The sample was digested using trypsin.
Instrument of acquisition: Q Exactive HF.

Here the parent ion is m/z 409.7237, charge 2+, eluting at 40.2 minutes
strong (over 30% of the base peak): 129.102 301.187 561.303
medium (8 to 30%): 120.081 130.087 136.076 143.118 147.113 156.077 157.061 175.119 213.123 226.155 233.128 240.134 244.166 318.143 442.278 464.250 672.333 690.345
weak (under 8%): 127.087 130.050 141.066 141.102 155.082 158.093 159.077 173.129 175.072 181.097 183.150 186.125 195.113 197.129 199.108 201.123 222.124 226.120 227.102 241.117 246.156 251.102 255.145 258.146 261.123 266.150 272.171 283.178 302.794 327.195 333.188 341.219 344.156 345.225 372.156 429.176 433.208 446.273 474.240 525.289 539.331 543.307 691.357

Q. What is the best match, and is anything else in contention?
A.
1) KEPYGPK, high

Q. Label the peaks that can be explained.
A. 129.102 y1-18 | 561.303 y5 | 301.187 y3 | 244.166 y2 | 136.076 Imm-Y | 464.250 y4 | 672.333 b6 | 147.113 y1 | 240.134 b2-18 | 690.345 y6 | 318.143 int. PYG | 130.087 y1-17 | 226.155 y2-18 | 258.146 b2 | 283.178 y3-18 | 241.117 b2-17

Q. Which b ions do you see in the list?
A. b2 and b6.